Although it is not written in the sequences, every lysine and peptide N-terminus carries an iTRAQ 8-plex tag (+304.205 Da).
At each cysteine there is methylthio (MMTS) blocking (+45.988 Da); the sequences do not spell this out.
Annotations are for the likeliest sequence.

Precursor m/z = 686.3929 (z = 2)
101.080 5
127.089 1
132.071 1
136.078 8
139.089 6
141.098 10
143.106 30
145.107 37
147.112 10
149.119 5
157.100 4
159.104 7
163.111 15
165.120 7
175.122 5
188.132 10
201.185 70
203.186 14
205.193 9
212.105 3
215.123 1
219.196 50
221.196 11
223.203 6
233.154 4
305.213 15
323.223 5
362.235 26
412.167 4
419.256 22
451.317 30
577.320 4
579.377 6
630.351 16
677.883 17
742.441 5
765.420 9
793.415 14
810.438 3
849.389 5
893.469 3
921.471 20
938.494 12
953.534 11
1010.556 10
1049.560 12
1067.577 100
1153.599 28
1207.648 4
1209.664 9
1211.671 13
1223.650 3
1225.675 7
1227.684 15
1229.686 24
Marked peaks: {"451.317": "y1 +K", "579.377": "y2 +Q", "742.441": "y3 +Y", "953.534": "y5 +PN", "1010.556": "y6 +G", "362.235": "b1 +G", "419.256": "b2 +G", "630.351": "b4 +PN", "793.415": "b5 +Y", "921.471": "b6 +Q", "765.420": "a5", "677.883": "p-NH3^2+", "136.078": "imm Y", "305.213": "tag ion"}
Proposed sequence: GGPNYQK (98%)
PTMs: only the fixed ones
Calculated mass: 1370.7768 Da
Error: -4.0 ppm
Intensity explained: 27%
Observed mass: 1370.771 Da
Order not shown by the fragments: P3-N4

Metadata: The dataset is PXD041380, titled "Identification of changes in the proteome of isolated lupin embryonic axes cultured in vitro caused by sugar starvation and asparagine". Organisms in this study: Lupinus albus and Lupinus mutabilis. Sample conditions: material: embryonic axes; time: 96 h in vitro culture; medium: Heller medium. Enzyme used for proteolysis: trypsin. Spectra were acquired on Q Exactive.